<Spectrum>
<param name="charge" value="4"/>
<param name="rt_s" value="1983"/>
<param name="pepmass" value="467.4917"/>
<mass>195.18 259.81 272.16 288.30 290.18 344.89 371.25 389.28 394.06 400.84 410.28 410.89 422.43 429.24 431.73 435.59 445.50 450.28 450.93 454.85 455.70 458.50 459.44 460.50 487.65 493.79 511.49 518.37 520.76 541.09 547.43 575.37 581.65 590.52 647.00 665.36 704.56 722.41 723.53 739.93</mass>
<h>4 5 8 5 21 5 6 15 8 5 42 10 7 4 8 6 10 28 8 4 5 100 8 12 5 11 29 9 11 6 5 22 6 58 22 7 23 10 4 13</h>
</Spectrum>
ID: LNTHSNRQEVLDAVDR (high)
Mods: none; Formula: C76H127N27O28; Mass error: +1.8 ppm; Cleavages seen: 7 of 15; Precursor neutral mass: 1865.938 Da; Order taken from the database: L1-Q8, D15-R16
Matched peaks:
mz,ion
195.18,y3^2
272.16,y2-H2O
288.30,y5^2
290.18,y2
344.89,y6^2
371.25,y3-H2O
389.28,y3
394.06,b10^3 or y7^2
431.73,b11^3
458.50,y8^2
460.50,y4
493.79,b13^3
541.09,b9^2
575.37,y5
590.52,b10^2
647.00,b11^2
704.56,b12^2
739.93,b13^2

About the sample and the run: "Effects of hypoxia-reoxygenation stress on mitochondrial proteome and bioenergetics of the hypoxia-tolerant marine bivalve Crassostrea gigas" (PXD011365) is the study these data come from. The sample comes from Magallana gigas. Sample details: material: gill mitochondria. Proteins were digested with trypsin. How were the ions fragmented? By CID. Low-resolution MS/MS; allow 0.5 m/z on fragment masses.